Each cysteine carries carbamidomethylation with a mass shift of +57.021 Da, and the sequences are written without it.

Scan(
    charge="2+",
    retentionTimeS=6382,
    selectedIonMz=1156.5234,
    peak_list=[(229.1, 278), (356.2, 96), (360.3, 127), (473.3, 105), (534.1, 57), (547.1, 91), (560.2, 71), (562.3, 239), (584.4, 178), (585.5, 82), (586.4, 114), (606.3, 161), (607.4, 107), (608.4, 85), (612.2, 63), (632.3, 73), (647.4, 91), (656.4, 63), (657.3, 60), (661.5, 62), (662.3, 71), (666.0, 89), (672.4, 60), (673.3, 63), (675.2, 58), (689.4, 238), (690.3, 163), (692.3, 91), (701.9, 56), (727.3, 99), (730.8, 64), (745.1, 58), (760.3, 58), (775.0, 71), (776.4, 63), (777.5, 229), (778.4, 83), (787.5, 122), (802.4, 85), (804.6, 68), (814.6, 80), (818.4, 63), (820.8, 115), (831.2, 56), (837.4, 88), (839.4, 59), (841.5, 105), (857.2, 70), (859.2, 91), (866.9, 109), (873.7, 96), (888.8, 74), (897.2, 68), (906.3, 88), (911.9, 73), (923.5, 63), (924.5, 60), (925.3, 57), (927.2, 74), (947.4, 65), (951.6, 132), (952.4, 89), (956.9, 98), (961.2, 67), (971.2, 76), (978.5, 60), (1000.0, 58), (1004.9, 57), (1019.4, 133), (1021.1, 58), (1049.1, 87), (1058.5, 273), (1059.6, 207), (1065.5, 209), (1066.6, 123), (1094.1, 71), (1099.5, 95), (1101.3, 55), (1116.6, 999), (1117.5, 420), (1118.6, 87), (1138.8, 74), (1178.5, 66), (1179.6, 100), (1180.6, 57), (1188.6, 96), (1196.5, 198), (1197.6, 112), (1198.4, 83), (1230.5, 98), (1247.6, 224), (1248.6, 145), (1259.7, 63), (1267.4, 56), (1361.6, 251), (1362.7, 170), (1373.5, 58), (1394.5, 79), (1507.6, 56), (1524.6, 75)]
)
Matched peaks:
y5 562.3
y6 +Q 690.3
y7 +S 777.5
y8 +E 906.3
y9 +L 1019.4
y10 +P 1116.6
y11 +M 1247.6
y12 +N 1361.6
y13 +Y 1524.6
b4 473.3
b5 +S 560.2
b6 +E 689.4
b8 +VY 951.6
b9 +N 1065.5
b10 +M 1196.5
y6-NH3 673.3
y10-NH3 1099.5
y11-NH3 1230.5
b10-H2O 1178.5
b10-NH3 1179.6
a8 923.5
y7 13C 778.4
b8 13C 952.4
b9 13C 1066.6
y10 13C 1117.5
b10-NH3 13C 1180.6
b10 13C 1197.6
y11 13C 1248.6
y12 13C 1362.7
Best match: MLLDSEVYNMPLESQGDENK, probability 99%
Formula: C97H154N24O37S2 | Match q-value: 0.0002 | Protein: Ankyrin repeat domain-containing protein 11 (ANKRD11, Q6UB99) | Protein positions: 2557-2576 | Observed mass: 2311.032 Da | Specificity: one end was not made by the enzyme | Stretches of unproven order: M1-D4, G16-K20

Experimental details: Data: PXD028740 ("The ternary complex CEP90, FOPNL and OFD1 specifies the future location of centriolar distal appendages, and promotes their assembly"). Taxonomy: Homo sapiens. Sample conditions: strain: HEK293 Flp-In T-REx; material: centrosome-nucleus complexes; extract: streptavidin pull-down (BioID). Cleaved with trypsin. Instrument = Orbitrap Fusion; fragmentation = CID. Low-resolution MS/MS; allow 0.5 m/z on fragment masses.